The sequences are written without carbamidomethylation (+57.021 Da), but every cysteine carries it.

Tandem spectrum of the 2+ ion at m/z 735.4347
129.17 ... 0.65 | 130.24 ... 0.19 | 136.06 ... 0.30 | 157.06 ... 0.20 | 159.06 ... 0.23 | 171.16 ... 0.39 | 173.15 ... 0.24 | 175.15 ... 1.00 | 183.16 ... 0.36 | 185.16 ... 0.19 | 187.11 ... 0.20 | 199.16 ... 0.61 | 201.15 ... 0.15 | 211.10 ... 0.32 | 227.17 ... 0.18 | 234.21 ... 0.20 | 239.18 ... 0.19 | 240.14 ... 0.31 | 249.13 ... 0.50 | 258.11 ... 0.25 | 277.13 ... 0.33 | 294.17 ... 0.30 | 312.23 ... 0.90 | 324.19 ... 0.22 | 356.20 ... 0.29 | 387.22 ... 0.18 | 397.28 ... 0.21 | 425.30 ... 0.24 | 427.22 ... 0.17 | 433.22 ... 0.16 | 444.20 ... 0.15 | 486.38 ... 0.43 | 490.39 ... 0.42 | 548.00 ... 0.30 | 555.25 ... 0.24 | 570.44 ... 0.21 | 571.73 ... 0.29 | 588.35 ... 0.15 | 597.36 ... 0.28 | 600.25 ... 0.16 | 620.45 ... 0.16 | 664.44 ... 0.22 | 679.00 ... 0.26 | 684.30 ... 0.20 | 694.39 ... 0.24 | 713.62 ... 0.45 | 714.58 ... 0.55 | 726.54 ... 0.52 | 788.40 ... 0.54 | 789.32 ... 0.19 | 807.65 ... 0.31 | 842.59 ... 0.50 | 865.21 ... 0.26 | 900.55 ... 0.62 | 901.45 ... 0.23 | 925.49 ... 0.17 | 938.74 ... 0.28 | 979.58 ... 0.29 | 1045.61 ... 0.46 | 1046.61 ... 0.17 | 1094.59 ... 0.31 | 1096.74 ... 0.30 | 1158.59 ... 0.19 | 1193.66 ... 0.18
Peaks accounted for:
  129.17 a2
  157.06 b2
  175.15 y1
  240.14 b3-H2O
  258.11 b3
  570.44 b6
  597.36 y5-H2O
  726.54 p-H2O 2+
  900.55 y8
  901.45 y8 iso1
Sequences that fit: {"GVTVGRPMGLLLTR": "very likely"}
Error: +0.0 ppm | Matched intensity: 22% | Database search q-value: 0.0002 | Source protein: Bifunctional protein FolD (folD, A0QSY5) | Residues: 167-180

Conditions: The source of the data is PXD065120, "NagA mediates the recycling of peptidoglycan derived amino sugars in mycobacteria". Biological source: Mycolicibacterium smegmatis. Experimental condition: material: whole cells; medium: Middlebrook 7H9; time: mid-exponential phase (OD600 0.8); genotype: wild type. Digestion protease: trypsin. Instrument for these spectra: Orbitrap Fusion. Fragments were measured at unit resolution, so match them within 0.5 m/z.